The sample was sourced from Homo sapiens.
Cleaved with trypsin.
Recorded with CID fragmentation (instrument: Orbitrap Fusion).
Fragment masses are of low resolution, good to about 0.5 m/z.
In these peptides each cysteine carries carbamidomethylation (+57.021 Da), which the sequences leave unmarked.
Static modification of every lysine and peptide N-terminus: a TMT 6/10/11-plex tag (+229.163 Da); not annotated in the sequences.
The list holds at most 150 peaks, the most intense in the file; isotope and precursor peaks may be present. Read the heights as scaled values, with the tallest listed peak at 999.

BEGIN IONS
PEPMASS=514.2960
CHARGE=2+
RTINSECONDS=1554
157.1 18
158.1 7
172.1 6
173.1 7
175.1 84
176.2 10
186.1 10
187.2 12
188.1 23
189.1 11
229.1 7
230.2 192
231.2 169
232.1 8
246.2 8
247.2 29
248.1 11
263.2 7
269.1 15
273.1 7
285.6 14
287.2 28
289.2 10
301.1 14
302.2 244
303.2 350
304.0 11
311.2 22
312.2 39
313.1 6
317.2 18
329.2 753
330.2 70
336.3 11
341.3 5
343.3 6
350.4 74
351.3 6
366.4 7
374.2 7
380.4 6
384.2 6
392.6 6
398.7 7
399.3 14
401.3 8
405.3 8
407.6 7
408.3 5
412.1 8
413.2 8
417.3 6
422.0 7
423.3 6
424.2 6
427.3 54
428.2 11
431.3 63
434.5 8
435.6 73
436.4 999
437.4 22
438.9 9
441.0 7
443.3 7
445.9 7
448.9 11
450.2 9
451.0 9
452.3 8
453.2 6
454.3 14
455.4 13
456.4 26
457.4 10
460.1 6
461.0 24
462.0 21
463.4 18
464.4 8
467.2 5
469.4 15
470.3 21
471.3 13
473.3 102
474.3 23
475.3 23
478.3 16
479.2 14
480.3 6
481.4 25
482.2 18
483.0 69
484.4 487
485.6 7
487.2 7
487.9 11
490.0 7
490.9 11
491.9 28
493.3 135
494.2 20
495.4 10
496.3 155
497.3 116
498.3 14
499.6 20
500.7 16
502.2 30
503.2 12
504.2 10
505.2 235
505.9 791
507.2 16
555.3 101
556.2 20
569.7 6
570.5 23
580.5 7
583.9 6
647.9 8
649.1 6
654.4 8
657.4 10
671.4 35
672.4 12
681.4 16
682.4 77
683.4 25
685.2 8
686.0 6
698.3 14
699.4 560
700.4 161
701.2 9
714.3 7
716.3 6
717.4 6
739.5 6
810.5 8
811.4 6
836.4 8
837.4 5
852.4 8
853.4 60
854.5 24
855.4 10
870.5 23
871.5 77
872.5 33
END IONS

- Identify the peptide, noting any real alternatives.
  SRPEPGR
Est. probability: 85%

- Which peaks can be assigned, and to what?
  175.1 = y1; 311.2 = y3-H2O; 312.2 = y3-NH3; 329.2 = y3; 456.4 = b2-NH3; 457.4 = b2-NH3 13C; 473.3 = b2; 474.3 = b2 13C; 505.2 = prec-H2O 2+; 555.3 = y5; 556.2 = y5 13C; 570.5 = b3; 671.4 = a4; 682.4 = b4-NH3; 683.4 = b4-NH3 13C; 699.4 = b4; 700.4 = b4 13C; 853.4 = b6; 854.5 = b6 13C